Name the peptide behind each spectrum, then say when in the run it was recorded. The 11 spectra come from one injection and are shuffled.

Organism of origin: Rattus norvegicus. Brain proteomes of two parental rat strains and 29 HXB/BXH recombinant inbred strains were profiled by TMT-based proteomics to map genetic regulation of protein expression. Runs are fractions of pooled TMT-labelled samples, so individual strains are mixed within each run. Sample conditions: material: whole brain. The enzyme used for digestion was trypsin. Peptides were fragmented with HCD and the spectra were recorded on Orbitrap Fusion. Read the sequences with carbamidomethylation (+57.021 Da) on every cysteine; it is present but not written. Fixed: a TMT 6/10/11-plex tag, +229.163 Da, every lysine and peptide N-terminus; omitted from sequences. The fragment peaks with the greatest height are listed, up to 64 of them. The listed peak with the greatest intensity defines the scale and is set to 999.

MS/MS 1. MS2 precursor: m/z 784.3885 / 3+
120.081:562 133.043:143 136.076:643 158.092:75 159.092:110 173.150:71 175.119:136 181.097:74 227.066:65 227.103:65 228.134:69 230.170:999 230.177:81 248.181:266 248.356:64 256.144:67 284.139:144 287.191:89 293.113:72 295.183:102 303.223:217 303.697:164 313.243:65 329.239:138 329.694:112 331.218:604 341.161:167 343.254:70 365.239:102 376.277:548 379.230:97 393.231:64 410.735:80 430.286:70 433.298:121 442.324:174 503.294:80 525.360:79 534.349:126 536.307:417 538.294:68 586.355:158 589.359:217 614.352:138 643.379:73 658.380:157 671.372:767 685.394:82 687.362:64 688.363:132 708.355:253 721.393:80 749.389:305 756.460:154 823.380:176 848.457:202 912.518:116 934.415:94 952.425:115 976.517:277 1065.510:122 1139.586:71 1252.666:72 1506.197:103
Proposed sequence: VLM(ox)CVQYFLEDGDCK
Reliability: very strong, 99%
Ion assignments: 120.081: immonium F; 133.043: immonium C(cam); 136.076: immonium Y; 230.170: intact tag; 329.239: b1; 376.277: y1; 442.324: b2; 525.360: b3-CH4SO; 536.307: y2; 589.359: b3; 685.394: b4-CH4SO; 708.355: y4; 721.393: a4; 749.389: b4; 823.380: y5; 848.457: b5; 912.518: b6-CH4SO; 934.415: y6-H2O; 952.425: y6; 976.517: b6; 1065.510: y7; 1139.586: b7
Retention time: 61.3 min

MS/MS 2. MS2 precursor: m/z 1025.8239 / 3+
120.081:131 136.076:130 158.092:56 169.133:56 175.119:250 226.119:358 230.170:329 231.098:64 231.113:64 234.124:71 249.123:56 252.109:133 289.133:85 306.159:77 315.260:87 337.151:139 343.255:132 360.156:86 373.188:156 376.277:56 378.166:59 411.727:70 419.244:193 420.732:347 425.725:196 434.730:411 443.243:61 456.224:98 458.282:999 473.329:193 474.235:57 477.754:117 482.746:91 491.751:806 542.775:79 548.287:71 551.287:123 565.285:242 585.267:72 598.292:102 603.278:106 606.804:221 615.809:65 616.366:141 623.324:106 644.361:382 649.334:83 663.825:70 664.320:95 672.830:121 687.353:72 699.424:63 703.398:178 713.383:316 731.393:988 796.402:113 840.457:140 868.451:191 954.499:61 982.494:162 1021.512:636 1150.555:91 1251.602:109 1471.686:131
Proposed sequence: LDWSHNFTNM(ox)LGYTEPQFTELMR
Reliability: very strong, 99%
Ion assignments: 120.081: immonium F; 136.076: immonium Y; 158.092: y1-NH3; 175.119: y1; 226.119: internal PQ; 230.170: intact tag; 231.098: internal TE; 231.113: internal FT-H2O; 249.123: internal FT; 252.109: internal HN; 289.133: y2-NH3; 306.159: y2; 315.260: a1; 343.255: b1; 360.156: internal FTE-H2O; 373.188: internal PQF; 378.166: internal FTE; 419.244: y3; 425.725: b5-H2O^2; 434.730: b5^2; 458.282: b2; 474.235: internal PQFT; 482.746: b6-H2O^2; 491.751: b6^2; 548.287: y4; 565.285: b7^2; 603.278: internal PQFTE; 606.804: b8-H2O^2; 615.809: b8^2; 616.366: a3; 644.361: b3; 649.334: y5; 663.825: b9-H2O^2; 664.320: b9-NH3^2; 672.830: b9^2; 703.398: a4; 713.383: b4-H2O; 731.393: b4; 796.402: y6; 840.457: a5; 868.451: b5; 954.499: a6; 982.494: b6; 1021.512: y8; 1150.555: y9; 1251.602: y10; 1471.686: y12
Retention time: 58.1 min

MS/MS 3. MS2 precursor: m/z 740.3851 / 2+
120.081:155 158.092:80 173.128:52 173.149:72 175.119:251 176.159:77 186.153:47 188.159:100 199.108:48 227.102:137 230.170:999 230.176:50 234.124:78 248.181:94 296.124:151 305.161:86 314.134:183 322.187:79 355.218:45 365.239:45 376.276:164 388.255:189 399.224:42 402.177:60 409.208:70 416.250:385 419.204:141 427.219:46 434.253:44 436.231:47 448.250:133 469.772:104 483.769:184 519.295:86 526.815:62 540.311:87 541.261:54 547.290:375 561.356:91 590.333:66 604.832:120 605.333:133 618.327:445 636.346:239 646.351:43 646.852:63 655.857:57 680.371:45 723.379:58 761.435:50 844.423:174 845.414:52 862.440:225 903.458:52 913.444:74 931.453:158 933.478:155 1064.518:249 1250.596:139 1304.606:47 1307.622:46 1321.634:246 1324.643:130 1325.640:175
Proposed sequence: WMAPESINFR
Reliability: very strong, 99%
Ion assignments: 120.081: immonium F; 158.092: y1-NH3; 175.119: y1; 199.108: internal PE-CO; 227.102: internal PE; 230.170: intact tag; 296.124: internal PES-H2O; 305.161: y2-NH3; 314.134: internal PES; 322.187: y2; 388.255: a1; 416.250: b1; 419.204: y3-NH3; 427.219: internal PESI; 436.231: y3; 519.295: a2; 541.261: internal PESIN; 547.290: b2; 590.333: a3; 618.327: b3; 636.346: y5; 844.423: b5; 845.414: y7-NH3; 862.440: y7; 903.458: a6; 913.444: b6-H2O; 931.453: b6; 933.478: y8; 1064.518: y9
Retention time: 44.5 min

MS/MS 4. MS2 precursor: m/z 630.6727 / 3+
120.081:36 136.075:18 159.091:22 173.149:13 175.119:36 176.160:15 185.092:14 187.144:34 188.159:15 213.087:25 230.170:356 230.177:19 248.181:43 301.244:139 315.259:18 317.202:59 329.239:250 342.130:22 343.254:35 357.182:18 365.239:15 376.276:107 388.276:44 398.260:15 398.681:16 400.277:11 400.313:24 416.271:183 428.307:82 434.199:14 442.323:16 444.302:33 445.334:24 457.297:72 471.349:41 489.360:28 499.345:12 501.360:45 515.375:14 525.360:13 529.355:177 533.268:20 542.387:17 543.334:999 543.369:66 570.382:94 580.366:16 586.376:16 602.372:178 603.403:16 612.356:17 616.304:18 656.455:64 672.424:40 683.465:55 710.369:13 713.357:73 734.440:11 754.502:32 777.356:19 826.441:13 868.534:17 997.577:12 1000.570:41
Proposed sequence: VQLIAMDLPM(ox)VSGDR
Reliability: very strong, 99%
Ion assignments: 175.119: y1; 230.170: intact tag; 301.244: a1; 329.239: b1; 434.199: y4; 457.297: b2; 533.268: y5; 542.387: a3; 570.382: b3; 616.304: y6-CH4SO; 683.465: b4; 713.357: y7-CH4SO; 754.502: b5; 777.356: y7; 826.441: y8-CH4SO; 1000.570: b7
Retention time: 51.4 min

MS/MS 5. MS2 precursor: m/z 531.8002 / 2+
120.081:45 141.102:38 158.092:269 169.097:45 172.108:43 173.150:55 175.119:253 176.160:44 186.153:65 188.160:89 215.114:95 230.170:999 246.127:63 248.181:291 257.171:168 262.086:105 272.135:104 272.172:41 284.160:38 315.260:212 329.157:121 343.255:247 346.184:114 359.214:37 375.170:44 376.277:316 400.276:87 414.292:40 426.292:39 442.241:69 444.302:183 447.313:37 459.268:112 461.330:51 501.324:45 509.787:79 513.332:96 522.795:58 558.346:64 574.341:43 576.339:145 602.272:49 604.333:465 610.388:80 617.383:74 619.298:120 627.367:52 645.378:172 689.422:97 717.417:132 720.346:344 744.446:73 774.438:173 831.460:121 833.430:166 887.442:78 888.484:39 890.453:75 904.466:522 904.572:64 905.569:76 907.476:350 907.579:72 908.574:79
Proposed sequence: LTCLGGGR
Reliability: very strong, 99%
Ion assignments: 158.092: y1-NH3; 175.119: y1; 215.114: y2-NH3; 230.170: intact tag; 262.086: internal TC; 272.135: y3-NH3; 315.260: a1; 329.157: y4-NH3; 343.255: b1; 346.184: y4; 375.170: internal TCL; 426.292: b2-H2O; 442.241: y5-NH3; 444.302: b2; 459.268: y5; 522.795: precursor-H2O^2; 576.339: a3; 602.272: y6-NH3; 604.333: b3; 619.298: y6; 689.422: a4; 717.417: b4; 720.346: y7; 774.438: b5; 831.460: b6; 888.484: b7
Retention time: 22.7 min

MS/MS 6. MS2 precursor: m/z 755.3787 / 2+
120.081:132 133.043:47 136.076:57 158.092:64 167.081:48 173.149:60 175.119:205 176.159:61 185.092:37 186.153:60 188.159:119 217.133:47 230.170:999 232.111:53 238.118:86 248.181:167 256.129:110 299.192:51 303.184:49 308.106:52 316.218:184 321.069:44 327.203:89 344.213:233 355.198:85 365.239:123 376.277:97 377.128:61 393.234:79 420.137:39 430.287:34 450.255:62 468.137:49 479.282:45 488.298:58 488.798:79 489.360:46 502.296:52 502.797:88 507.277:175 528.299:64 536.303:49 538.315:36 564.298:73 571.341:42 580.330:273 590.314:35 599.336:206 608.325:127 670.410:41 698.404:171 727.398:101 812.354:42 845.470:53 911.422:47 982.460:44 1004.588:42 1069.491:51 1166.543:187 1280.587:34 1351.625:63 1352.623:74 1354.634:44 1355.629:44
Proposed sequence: NPSAVFCCVAR
Reliability: very strong, 99%
Ion assignments: 120.081: immonium F; 133.043: immonium C(cam); 158.092: y1-NH3; 175.119: y1; 230.170: intact tag; 238.118: internal PSA-H2O; 256.129: internal PSA; 316.218: a1; 344.213: b1; 355.198: internal PSAV; 420.137: internal CCV; 468.137: internal FCC; 528.299: b3; 571.341: a4; 599.336: b4; 670.410: a5; 698.404: b5; 812.354: y6; 845.470: b6; 911.422: y7; 982.460: y8; 1069.491: y9; 1166.543: y10
Retention time: 32.3 min

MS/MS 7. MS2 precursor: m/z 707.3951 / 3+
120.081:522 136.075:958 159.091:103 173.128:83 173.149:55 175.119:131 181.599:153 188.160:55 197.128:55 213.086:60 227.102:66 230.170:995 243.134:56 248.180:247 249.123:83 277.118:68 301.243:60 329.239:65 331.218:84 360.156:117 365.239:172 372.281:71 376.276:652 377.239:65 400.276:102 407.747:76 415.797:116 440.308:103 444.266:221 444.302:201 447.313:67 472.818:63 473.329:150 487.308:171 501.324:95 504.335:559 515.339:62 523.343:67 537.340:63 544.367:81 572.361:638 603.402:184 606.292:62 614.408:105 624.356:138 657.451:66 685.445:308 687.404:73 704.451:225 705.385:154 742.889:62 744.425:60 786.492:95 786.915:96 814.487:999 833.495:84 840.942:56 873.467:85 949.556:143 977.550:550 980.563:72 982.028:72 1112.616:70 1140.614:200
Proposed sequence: TLQIEYYFETVQK
Reliability: very strong, 99%
Ion assignments: 120.081: immonium F; 136.075: immonium Y; 230.170: intact tag; 243.134: internal IE; 249.123: internal FE-CO; 277.118: internal FE; 331.218: b1; 376.276: y1; 444.302: b2; 487.308: y2-NH3; 504.335: y2; 544.367: a3; 572.361: b3; 603.402: y3; 657.451: a4; 685.445: b4; 704.451: y4; 786.492: a5; 814.487: b5; 833.495: y5; 949.556: a6; 977.550: b6; 980.563: y6; 1112.616: a7; 1140.614: b7
Retention time: 54.9 min

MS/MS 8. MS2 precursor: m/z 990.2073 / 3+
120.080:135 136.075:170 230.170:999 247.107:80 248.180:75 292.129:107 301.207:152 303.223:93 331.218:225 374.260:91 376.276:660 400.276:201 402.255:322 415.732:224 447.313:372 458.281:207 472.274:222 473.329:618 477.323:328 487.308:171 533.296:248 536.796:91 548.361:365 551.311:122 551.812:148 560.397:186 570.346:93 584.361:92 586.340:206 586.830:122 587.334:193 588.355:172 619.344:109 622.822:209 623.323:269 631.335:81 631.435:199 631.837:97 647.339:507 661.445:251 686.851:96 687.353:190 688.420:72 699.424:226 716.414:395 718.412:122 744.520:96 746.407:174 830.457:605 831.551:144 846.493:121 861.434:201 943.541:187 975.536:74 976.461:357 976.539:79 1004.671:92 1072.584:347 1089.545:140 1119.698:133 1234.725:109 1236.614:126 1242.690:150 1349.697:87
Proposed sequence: AVSTQNLELGLMTYDGNTGLLATK
Reliability: very strong, 99%
Ion assignments: 136.075: immonium Y; 230.170: intact tag; 301.207: b1; 376.276: y1; 400.276: b2; 477.323: y2; 487.308: b3; 548.361: y3; 570.346: b4-H2O; 588.355: b4; 661.445: y4; 688.420: a5; 716.414: b5; 830.457: b6; 831.551: y6; 943.541: b7; 1072.584: b8; 1242.690: b10
Retention time: 57.8 min

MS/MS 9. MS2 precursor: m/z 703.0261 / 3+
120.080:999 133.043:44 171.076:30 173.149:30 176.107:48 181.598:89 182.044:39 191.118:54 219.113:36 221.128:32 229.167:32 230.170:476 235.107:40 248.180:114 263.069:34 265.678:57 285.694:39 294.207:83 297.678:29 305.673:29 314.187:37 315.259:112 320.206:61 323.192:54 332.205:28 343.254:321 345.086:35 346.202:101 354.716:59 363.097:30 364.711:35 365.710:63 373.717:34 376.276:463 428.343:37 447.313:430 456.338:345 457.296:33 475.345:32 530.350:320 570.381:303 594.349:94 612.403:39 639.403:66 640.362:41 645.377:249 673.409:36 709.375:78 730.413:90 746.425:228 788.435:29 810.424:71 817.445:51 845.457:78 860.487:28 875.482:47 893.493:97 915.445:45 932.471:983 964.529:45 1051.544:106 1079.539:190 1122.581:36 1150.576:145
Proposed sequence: LLNCSDFAFTDM(ox)AK
Reliability: very strong, 99%
Ion assignments: 120.080: immonium F; 133.043: immonium C(cam); 191.118: internal FA-CO; 219.113: internal FA; 230.170: intact tag; 263.069: internal DM(ox); 265.678: y3-CH4SO^2; 297.678: y3^2; 315.259: a1; 343.254: b1; 345.086: internal CSD-H2O; 363.097: internal CSD; 376.276: y1; 428.343: a2; 447.313: y2; 456.338: b2; 530.350: y3-CH4SO; 570.381: b3; 594.349: y3; 645.377: y4-CH4SO; 709.375: y4; 730.413: b4; 746.425: y5-CH4SO; 810.424: y5; 817.445: b5; 893.493: y6-CH4SO; 915.445: b6-NH3; 932.471: b6; 964.529: y7-CH4SO; 1051.544: a7; 1079.539: b7; 1122.581: a8; 1150.576: b8
Retention time: 48.6 min

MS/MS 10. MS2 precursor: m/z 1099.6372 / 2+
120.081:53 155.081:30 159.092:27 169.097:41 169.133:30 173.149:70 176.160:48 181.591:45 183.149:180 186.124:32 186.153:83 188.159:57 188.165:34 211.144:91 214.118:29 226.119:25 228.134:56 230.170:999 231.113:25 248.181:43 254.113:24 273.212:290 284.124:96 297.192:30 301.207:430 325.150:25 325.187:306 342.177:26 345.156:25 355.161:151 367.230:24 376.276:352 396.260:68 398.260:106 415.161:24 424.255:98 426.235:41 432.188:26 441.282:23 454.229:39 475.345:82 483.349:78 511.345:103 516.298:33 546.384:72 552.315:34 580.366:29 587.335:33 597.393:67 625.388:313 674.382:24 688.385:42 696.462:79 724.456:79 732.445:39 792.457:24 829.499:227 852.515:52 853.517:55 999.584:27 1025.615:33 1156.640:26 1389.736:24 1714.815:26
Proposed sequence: APLNVQFSSPVPGEAVK
Reliability: very strong, 99%
Ion assignments: 120.081: immonium F; 155.081: internal PG; 183.149: internal PL-CO; 186.124: internal NV-CO; 211.144: internal PL; 214.118: internal NV; 228.134: internal LN; 230.170: intact tag; 273.212: a1; 284.124: internal PGE; 301.207: b1; 325.187: internal PLN; 342.177: internal NVQ; 355.161: internal PGEA; 376.276: y1; 398.260: b2; 424.255: internal PLNV; 454.229: internal PGEAV; 475.345: y2; 483.349: a3; 511.345: b3; 546.384: y3; 552.315: internal PLNVQ; 597.393: a4; 625.388: b4; 696.462: a5; 724.456: b5; 732.445: y5; 829.499: y6; 852.515: b6; 853.517: b6 iso1; 999.584: b7; 1025.615: y8
Retention time: 43.5 min

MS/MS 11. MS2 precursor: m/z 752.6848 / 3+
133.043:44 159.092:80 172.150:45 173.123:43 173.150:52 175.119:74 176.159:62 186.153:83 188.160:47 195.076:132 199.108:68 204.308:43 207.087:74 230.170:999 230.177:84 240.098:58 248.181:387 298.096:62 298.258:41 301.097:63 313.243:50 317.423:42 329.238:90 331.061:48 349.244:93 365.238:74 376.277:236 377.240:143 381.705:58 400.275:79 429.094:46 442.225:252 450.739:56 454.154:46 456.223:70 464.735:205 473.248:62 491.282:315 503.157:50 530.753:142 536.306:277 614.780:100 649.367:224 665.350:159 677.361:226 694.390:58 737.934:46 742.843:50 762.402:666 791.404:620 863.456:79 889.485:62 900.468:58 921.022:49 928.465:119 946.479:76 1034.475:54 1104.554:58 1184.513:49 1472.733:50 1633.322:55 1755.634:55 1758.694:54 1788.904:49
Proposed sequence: FNWNHCGTM(ox)TPECK
Reliability: very strong, 99%
Ion assignments: 133.043: immonium C(cam); 159.092: immonium W; 199.108: internal TP; 230.170: intact tag; 298.096: internal HC; 349.244: a1; 376.277: y1; 377.240: b1; 381.705: y4^2; 456.223: b5-NH3^2; 464.735: b5^2; 491.282: b2; 536.306: y2; 614.780: b8-H2O^2; 649.367: a3; 665.350: y3; 677.361: b3; 762.402: y4; 791.404: b4; 863.456: y5; 900.468: a5; 928.465: b5; 1104.554: y8-CH4SO
Retention time: 27.1 min